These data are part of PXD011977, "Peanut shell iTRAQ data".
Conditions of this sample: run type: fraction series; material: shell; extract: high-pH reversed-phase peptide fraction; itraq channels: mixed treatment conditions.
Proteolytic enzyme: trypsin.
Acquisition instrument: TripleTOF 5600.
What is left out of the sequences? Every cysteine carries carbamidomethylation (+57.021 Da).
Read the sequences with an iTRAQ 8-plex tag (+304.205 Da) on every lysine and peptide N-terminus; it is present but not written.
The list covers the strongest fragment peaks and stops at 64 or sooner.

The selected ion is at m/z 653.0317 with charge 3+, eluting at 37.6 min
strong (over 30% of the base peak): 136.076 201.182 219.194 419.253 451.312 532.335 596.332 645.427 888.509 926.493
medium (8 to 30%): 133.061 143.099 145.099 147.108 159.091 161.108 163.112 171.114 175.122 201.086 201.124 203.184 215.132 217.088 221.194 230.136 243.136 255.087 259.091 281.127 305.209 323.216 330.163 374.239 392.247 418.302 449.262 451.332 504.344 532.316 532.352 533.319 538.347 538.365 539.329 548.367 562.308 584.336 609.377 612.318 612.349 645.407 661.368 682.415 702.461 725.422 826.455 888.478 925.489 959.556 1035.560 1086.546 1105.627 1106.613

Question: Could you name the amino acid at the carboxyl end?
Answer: Lysine, symbol K.

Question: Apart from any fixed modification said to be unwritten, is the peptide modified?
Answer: No, nothing to report.

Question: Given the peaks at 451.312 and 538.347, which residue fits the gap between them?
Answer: They sit 87.035 apart, and that matches serine (S) (residue mass 87.032).

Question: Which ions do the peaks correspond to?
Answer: 451.312 y1 +K; 538.347 y2 +S; 419.253 b1 +N; 532.335 b2 +L; 645.427 b3 +L; 888.509 b6 +GAD; 1035.560 b7 +F; 1106.613 b8 +A; 504.344 a2; 330.163 internal ELS; 305.209 whole tag

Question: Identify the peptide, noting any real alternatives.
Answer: NLLGADFAAELSK, probable

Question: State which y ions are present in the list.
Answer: y1 and y2.

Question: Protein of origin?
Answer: Protein transport protein Sec24-like (Ahy_B06g080897, A0A444YJC7), residues 924 to 936; the same sequence is also encoded elsewhere (other genes: 1).

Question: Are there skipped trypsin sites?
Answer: Zero missed sites.

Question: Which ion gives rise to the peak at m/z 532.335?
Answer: You are looking at b2 at m/z 532.335, which corresponds to the first 2 residues (NL), charge 1+.